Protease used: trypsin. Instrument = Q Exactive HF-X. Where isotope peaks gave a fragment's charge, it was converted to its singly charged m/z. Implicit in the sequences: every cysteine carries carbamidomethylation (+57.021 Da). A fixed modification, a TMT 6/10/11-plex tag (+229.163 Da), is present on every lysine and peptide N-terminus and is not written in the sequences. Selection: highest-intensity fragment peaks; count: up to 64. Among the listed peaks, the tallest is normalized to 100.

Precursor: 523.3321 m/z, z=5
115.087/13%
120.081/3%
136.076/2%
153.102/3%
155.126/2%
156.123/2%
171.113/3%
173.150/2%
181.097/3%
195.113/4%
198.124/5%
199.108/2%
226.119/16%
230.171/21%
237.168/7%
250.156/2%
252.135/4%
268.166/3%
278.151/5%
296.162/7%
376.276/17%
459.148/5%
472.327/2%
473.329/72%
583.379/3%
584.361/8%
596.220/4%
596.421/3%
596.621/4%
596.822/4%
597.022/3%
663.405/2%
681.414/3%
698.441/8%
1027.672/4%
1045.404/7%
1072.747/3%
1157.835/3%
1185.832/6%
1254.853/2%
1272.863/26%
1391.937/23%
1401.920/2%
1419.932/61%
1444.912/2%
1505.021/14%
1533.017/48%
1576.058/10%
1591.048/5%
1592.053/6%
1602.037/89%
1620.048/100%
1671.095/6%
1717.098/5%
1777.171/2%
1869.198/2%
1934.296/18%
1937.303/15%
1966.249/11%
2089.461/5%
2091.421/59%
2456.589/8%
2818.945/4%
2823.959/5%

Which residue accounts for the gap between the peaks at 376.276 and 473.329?
It works out to 97.053, which fits proline (P) (residue mass 97.053).

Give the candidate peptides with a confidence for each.
KKQLSFISPPTPQPK - near certain, 99%

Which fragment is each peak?
* 1620.048 = b8
* 1602.037 = b8-H2O
* 473.329 = y2
* 1419.932 = b6
* 1533.017 = b7
* 1272.863 = b5
* 1391.937 = a6
* 230.171 = cleaved tag
* 376.276 = y1
* 226.119 = internal PQ
* 1505.021 = a7
* 698.441 = y4
* 584.361 = y3-NH3
* 237.168 = y2 2+
* 296.162 = internal PPT
* 1592.053 = a8
* 1185.832 = b4
* 278.151 = internal PPT-H2O
* 198.124 = internal PQ-CO
* 1717.098 = b9
* 195.113 = internal PP
* 120.081 = imm F
* 583.379 = y3-H2O
* 681.414 = y4-NH3
* 171.113 = internal PT-CO
* 181.097 = internal PT-H2O
* 1072.747 = b3
* 1157.835 = a4
* 1401.920 = b6-H2O
* 1254.853 = b5-H2O
* 199.108 = internal PT